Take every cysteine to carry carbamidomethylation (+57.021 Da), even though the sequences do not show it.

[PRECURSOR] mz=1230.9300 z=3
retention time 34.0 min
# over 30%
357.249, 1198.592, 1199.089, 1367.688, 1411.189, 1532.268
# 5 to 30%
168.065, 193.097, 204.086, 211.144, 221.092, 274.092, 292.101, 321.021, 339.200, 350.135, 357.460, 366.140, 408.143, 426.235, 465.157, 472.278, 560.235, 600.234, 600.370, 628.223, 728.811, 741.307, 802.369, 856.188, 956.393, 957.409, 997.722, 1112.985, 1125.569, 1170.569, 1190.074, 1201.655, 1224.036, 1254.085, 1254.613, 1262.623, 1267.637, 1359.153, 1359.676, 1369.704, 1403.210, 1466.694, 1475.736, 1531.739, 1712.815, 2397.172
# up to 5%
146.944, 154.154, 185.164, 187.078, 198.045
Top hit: GYEDYLQSPLQPLMDNLESQTYEVFEKDPIK via the M+1 peak
Est. probability: 90%
Marked peaks:
| m/z | ion |
|---|---|
| 193.097 | a2 |
| 211.144 | int. PL |
| 221.092 | b2 |
| 339.200 | int. PLQ |
| 350.135 | b3 |
| 357.249 | y3 |
| 426.235 | int. LQSP |
| 465.157 | b4 |
| 472.278 | y4 |
| 600.370 | y5 |
| 628.223 | b5 |
| 741.307 | b6 |
| 956.393 | b8 |
| 1190.074 | y20-NH3^2 |
| 1198.592 | y20^2 |
| 1199.089 | y20^2 iso1 |
| 1254.085 | y21-NH3^2 |
| 1262.623 | y21^2 |
| 1267.637 | y10 |
| 1359.153 | y23-NH3^2 |
| 1367.688 | y23^2 |
| 1411.189 | y24^2 |
| 1466.694 | y25-NH3^2 |
| 1712.815 | y14 |

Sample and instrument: The analysed material came from Homo sapiens. The sample was digested using trypsin. Fragmentation type: HCD.